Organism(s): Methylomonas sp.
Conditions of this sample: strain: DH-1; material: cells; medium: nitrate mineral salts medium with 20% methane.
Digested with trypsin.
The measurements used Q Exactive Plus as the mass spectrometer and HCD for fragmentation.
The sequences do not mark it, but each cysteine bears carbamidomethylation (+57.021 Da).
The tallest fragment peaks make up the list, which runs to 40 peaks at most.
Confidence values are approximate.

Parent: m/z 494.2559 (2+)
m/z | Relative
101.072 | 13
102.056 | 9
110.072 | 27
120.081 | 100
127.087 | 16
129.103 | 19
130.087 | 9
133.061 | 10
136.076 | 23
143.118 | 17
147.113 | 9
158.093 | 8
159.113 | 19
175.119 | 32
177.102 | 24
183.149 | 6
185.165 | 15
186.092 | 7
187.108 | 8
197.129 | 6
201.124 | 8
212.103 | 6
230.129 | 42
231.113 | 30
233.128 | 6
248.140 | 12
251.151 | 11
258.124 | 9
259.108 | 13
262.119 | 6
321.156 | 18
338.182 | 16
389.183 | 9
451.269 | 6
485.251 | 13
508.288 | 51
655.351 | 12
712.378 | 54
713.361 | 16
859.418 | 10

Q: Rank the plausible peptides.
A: QFGFGIYR
ID confidence: 0.99

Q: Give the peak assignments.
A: 101.072 = a1+, 120.081 = imm(F), 136.076 = imm(Y), 158.093 = y1-NH3+, 175.119 = y1+, 248.140 = a2+, 258.124 = b2-H2O+, 259.108 = b2-NH3+, 262.119 = internal GFG, 321.156 = y2-NH3+, 338.182 = y2+, 451.269 = y3+, 485.251 = prec-H2O++, 508.288 = y4+, 655.351 = y5+, 712.378 = y6+

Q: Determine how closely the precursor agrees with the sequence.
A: Error -0.2 ppm vs. calculated m/z 494.2560.

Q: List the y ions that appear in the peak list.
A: y1, y2, y3, y4, y5 and y6.

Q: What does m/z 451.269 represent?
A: mz=451.269; ion=y3+; description=the last 3 residues (IYR), charge 1+